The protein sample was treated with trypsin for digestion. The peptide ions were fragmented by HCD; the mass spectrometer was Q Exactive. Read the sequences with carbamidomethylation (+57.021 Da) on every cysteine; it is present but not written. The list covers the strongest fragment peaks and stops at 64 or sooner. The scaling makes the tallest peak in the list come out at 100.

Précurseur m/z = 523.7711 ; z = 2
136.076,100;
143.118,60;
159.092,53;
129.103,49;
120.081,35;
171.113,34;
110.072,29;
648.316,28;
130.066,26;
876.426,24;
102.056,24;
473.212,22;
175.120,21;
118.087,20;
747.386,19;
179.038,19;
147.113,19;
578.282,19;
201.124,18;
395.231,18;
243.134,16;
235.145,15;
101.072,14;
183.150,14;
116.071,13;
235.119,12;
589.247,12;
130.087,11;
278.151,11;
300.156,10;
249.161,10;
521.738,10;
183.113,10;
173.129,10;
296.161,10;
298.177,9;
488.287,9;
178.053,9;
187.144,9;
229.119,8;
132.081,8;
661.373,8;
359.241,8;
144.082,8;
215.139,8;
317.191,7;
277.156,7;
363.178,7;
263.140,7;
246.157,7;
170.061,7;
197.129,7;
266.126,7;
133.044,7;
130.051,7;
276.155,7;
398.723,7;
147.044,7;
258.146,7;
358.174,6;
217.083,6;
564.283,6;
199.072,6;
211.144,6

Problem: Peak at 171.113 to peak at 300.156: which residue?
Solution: The spacing of 129.043 matches glutamate (E), whose residue mass is 129.043.

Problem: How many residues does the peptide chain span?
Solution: Its length is 9 residues.

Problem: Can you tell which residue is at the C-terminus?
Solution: Arginine, symbol R.

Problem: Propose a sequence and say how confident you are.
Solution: GIEVCELAR 99%

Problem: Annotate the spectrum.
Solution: immonium E = 102.056; immonium C(cam) = 133.044; a2 = 143.118; b2 = 171.113; y1 = 175.120; y2 = 246.157; b3 = 300.156; y3 = 359.241; y4 = 488.287; y5 = 648.316; y6 = 747.386; y7 = 876.426